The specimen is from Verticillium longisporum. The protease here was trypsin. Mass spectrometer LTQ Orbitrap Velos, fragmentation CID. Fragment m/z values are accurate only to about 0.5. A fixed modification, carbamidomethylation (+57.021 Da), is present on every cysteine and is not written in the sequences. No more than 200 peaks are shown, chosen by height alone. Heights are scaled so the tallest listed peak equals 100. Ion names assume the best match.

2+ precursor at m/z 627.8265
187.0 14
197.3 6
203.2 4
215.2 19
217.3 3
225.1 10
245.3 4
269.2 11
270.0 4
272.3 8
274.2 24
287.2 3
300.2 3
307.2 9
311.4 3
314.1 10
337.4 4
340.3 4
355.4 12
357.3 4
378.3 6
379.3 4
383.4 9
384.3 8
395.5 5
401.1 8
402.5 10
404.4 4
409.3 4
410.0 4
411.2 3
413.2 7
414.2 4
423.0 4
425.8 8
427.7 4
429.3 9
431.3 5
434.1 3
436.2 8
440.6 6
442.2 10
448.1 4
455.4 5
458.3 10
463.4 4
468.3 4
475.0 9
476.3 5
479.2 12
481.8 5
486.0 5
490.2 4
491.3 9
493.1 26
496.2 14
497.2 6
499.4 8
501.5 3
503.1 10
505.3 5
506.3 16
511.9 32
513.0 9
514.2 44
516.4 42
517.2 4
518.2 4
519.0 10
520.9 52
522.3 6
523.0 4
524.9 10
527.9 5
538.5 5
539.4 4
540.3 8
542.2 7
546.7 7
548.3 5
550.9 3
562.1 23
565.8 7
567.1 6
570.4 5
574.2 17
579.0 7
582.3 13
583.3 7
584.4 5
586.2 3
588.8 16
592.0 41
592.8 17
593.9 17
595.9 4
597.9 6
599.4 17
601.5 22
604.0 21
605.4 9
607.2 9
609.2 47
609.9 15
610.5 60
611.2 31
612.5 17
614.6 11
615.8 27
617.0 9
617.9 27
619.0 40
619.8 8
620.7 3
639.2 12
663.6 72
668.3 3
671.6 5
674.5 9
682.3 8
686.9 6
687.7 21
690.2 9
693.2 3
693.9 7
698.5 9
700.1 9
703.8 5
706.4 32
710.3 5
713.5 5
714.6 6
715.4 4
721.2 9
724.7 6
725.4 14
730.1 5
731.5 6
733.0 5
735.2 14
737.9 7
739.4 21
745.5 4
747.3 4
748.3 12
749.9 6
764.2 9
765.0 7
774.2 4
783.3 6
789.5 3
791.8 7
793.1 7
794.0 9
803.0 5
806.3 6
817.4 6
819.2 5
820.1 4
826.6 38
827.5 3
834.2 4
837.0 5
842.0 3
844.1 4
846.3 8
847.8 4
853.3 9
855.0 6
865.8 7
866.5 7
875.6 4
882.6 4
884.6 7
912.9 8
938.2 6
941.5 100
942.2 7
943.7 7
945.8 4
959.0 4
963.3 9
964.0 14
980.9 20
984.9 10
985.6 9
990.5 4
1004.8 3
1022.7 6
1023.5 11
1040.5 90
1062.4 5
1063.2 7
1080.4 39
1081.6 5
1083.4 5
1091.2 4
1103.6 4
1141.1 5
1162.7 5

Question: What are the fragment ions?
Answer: 274.2 is y2 +VR | 516.4 is y4 +NQ | 663.6 is y5 +F | 826.6 is y6 +Y | 941.5 is y7 +D | 1040.5 is y8 +V | 520.9 is y8^2+ | 215.2 is b2 +TL | 314.1 is b3 +V | 429.3 is b4 +D | 739.4 is b6 +YF | 853.3 is b7 +N | 1080.4 is b9 +QV | 1023.5 is y8-17 | 574.2 is b5-18 | 187.0 is a2 | 619.0 is p-18^2+ | 827.5 is y6 13C

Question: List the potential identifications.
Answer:
- TLVDYFNQVR (high)

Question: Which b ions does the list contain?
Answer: b2, b3, b4, b6, b7 and b9.

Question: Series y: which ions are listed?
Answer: y2, y4, y5, y6, y7 and y8.